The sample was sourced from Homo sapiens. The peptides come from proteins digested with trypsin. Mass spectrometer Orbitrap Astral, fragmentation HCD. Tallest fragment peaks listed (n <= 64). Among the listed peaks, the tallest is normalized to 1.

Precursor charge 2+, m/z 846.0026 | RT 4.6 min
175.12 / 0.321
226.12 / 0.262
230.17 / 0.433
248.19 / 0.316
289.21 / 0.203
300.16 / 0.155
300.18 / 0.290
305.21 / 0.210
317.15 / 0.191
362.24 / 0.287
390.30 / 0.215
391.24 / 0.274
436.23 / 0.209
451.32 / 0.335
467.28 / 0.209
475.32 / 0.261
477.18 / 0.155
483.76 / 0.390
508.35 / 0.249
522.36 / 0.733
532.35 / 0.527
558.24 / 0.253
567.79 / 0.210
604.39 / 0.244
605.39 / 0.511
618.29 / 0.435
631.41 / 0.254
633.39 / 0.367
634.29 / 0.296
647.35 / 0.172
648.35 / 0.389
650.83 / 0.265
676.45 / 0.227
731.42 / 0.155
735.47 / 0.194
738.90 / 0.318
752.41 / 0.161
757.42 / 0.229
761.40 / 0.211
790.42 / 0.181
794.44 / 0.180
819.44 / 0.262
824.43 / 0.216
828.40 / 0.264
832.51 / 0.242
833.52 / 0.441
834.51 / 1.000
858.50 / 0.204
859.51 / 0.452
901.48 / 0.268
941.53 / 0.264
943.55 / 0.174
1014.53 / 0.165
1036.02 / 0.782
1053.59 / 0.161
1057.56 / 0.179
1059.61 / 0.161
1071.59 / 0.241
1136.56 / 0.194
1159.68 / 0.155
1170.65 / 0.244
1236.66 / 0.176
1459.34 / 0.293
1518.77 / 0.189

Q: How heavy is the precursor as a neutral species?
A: By the relation M = (m/z − 1.00728) × 2, M is 1689.991 Da.

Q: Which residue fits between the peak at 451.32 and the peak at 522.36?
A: The gap equals 71.04 and corresponds to alanine (A), which has a residue mass of 71.04.

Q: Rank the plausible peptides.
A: (+304.21)-GIGTPQPDVAK(+304.21)
Conf.: 98%

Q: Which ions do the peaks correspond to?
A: 305.21 (tag ion); 362.24 (b1+); 451.32 (y1+); 475.32 (b2+); 522.36 (y2+); 532.35 (b3+); 604.39 (y3-NH3+); 605.39 (a4+); 633.39 (b4+); 858.50 (b6+); 943.55 (y6-H2O+); 1159.68 (y8+)

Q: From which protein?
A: Zinc fingers and homeoboxes protein 2 (ZHX2, Q9Y6X8), residues 34 to 44.

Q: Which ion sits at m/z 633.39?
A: m/z 633.39 represents b4+, namely the first 4 residues (GIGT), charge 1+.

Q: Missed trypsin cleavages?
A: No missed sites.